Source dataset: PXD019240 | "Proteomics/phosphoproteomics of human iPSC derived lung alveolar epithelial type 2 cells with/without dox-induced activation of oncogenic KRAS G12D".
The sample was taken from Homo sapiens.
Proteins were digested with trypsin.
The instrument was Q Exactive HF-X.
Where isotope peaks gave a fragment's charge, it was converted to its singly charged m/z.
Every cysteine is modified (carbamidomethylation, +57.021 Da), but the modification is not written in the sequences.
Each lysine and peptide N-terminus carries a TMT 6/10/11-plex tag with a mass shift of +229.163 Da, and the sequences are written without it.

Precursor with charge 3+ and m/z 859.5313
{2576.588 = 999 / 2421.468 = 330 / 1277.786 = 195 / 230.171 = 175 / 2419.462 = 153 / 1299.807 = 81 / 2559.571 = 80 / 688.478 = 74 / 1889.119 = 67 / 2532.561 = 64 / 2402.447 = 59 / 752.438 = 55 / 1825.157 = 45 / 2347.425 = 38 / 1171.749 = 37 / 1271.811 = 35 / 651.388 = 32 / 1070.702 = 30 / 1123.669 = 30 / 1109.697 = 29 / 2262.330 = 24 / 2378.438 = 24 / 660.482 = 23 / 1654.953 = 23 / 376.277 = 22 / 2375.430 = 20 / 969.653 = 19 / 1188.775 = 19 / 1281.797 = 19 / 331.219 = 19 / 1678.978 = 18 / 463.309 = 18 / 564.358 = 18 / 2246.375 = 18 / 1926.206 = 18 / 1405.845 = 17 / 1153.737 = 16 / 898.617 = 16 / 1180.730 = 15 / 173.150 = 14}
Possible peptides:
  TKPLATTQPAKTSTSK (99%)
Theoretical neutral mass: 2575.5720 Da | Error: +0.0 ppm | Intensity explained: 71% | Bonds covered: 14 of 15 | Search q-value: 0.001 | From protein: Microtubule-associated protein 4 (MAP4, P27816) | Residues: 701-716 | Organism: Homo sapiens | Precursor neutral mass: 2575.572 Da | Residues whose order the peaks leave open: P3-L4
Assigned peaks:
y1 +K 376.277
y2 +S 463.309
y3 +T 564.358
y4 +S 651.388
y5 +T 752.438
y6 +K 1109.697
y7 +A 1180.730
y8 +P 1277.786
y9 +Q 1405.845
y12 +ATT 1678.978
y14 +PL 1889.119
y15 +K 2246.375
b1 +T 331.219
b2 +K 688.478
b4 +PL 898.617
b5 +A 969.653
b6 +T 1070.702
b7 +T 1171.749
b8 +Q 1299.807
b11 +PAK 1825.157
b12 +T 1926.206
b7-H2O 1153.737
b8-H2O 1281.797
a2 660.482
a8 1271.811
prec 2576.588
cleaved tag 230.171